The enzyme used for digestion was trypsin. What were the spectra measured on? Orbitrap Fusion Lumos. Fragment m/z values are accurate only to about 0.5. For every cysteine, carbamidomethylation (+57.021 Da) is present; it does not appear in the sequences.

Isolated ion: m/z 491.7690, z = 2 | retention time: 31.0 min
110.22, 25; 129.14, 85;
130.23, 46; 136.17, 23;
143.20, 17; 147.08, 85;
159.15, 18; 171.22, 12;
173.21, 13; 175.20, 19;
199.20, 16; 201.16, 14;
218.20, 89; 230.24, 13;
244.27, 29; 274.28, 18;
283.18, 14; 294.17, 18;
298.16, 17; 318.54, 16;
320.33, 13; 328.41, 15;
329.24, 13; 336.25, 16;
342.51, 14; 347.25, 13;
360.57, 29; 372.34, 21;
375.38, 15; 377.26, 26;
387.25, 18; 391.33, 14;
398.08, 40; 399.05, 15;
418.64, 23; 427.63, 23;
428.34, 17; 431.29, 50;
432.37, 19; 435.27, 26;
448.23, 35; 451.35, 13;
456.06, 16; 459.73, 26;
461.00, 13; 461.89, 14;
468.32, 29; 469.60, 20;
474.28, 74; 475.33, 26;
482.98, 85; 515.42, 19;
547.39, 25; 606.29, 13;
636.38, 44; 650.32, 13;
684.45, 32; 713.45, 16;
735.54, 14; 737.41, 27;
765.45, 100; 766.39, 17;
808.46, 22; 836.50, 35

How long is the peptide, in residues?
9 amino acid residues.

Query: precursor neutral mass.
Mass (neutral) 981.523 Da, computed as (m/z − 1.00728) × 2.

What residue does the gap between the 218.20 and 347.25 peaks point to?
The gap amounts to 129.05; the matching residue is glutamate (E) at residue mass 129.04.

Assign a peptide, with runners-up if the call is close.
(+42.01)-RAPTPAEAK - 85%

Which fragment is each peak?
y(1) +K 147.08 | y(2) +A 218.20 | y(3) +E 347.25 | y(5) +PA 515.42 | y(7) +PT 713.45 | b(1) +(+42.01)-R 199.20 | b(4) +APT 468.32 | b(6) +PA 636.38 | b(7) +E 765.45 | b(8) +A 836.50 | y(1)-H2O 129.14 | b(5)-H2O 547.39 | a(1) 171.22 | precursor-H2O++ 482.98 | b(7) iso1 766.39

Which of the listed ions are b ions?
b1, b4, b6, b7 and b8.

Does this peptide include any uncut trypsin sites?
No cut occurred after R1, so the count is 1.

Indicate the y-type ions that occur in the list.
y1, y2, y3, y5 and y7.

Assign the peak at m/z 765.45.
The ion b(7) gives the peak at m/z 765.45; it corresponds to the first 7 residues (RAPTPAE), charge 1+.